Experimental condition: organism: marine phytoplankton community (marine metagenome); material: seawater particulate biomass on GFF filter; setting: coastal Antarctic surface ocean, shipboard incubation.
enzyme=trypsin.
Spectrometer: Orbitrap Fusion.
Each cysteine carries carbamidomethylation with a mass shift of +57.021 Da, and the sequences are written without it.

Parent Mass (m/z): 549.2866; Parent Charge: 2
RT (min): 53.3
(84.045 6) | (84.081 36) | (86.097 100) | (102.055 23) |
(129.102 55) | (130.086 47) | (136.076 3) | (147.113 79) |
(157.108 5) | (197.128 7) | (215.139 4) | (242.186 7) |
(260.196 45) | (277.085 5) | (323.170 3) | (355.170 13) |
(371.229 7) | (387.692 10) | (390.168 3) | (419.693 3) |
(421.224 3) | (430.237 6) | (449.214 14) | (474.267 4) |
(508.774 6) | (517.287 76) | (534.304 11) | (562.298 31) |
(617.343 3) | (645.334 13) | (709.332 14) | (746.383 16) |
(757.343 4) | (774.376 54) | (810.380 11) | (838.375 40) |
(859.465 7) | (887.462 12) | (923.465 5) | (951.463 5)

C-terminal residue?
Lysine, written K.

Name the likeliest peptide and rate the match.
RYEIM[Oxidation]EIK [99%]

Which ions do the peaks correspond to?
y1 at 147.113, y2 at 260.196, b3 at 449.214, b4 at 562.298, b5 at 709.332, b5++ at 355.170, b6 at 838.375, b6++ at 419.693, b7 at 951.463, y1-H2O at 129.102, y1-NH3 at 130.086, y2-H2O at 242.186, y3-H2O at 371.229, b5-CH4SO at 645.334, b6-CH4SO at 774.376, b7-CH4SO at 887.462, a4 at 534.304, a6 at 810.380, a7 at 923.465, parent-CH4SO++ at 517.287, internal M[Oxidation]E at 277.085, internal EIM[Oxidation] at 390.168, imm(E-H2O) at 84.045, imm(K-NH3) at 84.081, imm(L/I) at 86.097, imm(E) at 102.055, imm(Y) at 136.076

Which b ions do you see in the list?
b3, b4, b5, b6 and b7.

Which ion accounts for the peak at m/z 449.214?
The peak at m/z 449.214 is assigned to b3, which represents the first 3 residues (RYE), charge 1+.

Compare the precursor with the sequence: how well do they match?
By calculation the m/z is 549.2866, which means an error of 0.0 ppm.

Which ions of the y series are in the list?
y1 and y2.